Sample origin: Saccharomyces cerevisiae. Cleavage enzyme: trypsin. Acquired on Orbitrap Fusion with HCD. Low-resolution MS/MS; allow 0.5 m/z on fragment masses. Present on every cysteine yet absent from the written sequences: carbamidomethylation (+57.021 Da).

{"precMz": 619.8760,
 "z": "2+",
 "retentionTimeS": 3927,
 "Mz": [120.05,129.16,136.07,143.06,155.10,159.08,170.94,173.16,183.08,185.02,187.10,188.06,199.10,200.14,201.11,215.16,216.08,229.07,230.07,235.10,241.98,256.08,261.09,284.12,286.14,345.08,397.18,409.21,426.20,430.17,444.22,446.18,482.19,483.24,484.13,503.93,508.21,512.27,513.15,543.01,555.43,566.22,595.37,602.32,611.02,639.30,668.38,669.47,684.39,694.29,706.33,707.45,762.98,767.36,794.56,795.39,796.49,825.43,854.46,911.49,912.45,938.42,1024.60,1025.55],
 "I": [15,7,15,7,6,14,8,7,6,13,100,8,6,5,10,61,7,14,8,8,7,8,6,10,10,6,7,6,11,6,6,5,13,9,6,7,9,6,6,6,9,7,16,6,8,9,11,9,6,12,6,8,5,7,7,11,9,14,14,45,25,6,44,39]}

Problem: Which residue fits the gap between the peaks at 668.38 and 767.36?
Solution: The distance between the peaks is 98.98, which fits the residue mass of valine (V), 99.07.

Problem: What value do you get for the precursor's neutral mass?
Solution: The value is 1237.737 Da, the product of (m/z − 1.00728) and 2.

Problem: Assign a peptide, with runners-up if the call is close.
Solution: TLIGSVLEGLTK(+8.01)
Reliability: firm

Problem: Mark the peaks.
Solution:
155.10  y1
187.10  a2
215.16  b2
256.08  y2
409.21  y4-17
426.20  y4
444.22  a5
555.43  y5
611.02  parent-18(2+)
668.38  y6
684.39  b7
767.36  y7
795.39  b8-18
854.46  y8
911.49  y9
912.45  y9 isotope
1024.60  y10

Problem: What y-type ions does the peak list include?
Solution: y1, y2, y4, y5, y6, y7, y8, y9 and y10.

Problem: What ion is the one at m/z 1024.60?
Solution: What appears at m/z 1024.60 is y10, namely the last 10 residues (IGSVLEGLTK), charge 1+.

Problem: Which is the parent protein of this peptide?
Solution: Nucleolar complex-associated protein 3 (NOC3, Q07896), residues 424 to 435.

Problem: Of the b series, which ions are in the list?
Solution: b2 and b7.